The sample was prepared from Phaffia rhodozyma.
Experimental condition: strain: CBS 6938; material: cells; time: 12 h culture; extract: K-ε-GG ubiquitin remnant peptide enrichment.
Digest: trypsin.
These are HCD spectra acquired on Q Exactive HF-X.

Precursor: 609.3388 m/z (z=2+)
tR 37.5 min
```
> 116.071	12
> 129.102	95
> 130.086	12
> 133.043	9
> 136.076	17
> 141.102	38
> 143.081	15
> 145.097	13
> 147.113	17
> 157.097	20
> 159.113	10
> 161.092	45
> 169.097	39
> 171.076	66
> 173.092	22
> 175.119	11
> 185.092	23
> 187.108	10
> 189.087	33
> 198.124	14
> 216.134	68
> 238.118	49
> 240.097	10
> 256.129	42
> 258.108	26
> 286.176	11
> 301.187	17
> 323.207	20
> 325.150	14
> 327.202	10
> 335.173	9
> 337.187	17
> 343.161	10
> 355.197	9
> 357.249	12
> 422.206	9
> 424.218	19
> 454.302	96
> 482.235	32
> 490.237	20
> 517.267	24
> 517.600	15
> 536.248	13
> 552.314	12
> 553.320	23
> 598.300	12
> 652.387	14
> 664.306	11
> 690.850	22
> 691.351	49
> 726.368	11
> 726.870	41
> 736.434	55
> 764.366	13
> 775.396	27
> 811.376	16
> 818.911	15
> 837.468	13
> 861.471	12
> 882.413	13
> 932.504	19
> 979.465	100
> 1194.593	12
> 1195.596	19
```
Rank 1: TAIATTAISSPGK
Certainty: 0.90
Theoretical neutral mass: 1216.6663 Da | Intensity explained: 14% | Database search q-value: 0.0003 | Taxon: Phaffia rhodozyma | Observed mass: 1216.663 Da | Stretches of unproven order: T1-A2, T5-S10, P11-G12
Peak identities:
ion	m/z
y_1-18	129.102
y_1-17	130.086
a_2	145.097
y_1	147.113
b_2	173.092
y_2-17	187.108
b_3	286.176
y_3	301.187
y_9	861.471
y_10	932.504
Probably mixed in: TSSPASVSKPAFQNSGMK [z=3] - b_2 189.087, y_3 335.173, y_4 422.206, y_5 536.248, y_6 664.306, y_7 811.376, y_8 882.413, y_9 979.465, y_11 1194.593